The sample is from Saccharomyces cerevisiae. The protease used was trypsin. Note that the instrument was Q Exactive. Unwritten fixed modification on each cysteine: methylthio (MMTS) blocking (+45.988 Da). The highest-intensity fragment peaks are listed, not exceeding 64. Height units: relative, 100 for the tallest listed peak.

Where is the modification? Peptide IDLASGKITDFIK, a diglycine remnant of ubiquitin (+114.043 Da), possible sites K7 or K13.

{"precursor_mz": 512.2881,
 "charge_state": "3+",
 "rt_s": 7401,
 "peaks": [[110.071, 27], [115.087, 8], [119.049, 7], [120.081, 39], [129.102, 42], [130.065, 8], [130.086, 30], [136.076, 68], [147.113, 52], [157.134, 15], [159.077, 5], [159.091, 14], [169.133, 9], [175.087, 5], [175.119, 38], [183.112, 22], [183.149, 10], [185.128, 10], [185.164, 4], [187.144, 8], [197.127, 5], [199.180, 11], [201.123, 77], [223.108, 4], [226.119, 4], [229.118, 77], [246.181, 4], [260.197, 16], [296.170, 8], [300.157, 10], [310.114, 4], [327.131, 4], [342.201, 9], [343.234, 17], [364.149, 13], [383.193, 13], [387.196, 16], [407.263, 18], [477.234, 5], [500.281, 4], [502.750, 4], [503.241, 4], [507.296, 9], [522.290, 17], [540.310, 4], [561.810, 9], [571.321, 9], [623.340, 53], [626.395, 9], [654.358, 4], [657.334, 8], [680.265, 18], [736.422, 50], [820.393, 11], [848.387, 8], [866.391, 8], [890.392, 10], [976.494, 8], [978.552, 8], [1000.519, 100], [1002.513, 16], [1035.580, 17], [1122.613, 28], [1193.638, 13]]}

Compatible with y1 at 147.113, y5 at 623.340 and y6 at 736.422: K7. Not compatible: K13. The site is K7, and the peptide is written IDLASGK(+114.04)ITDFIK.

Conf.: fairly high
Fragment ions:
120.081 → F immonium
129.102 → y1-H2O
130.086 → y1-NH3
147.113 → y1
157.134 → LA-CO internal
159.077 → AS internal
185.128 → LA internal
201.123 → a2
229.118 → b2
260.197 → y2
300.157 → DLA internal
342.201 → b3
364.149 → TDF internal
387.196 → SGK(+114.04) internal
407.263 → y3
477.234 → ITDF internal
500.281 → SGK(+114.04)I internal
522.290 → y4
561.810 → y9++
623.340 → y5
736.422 → y6
978.552 → y7
1035.580 → y8
1122.613 → y9
1193.638 → y10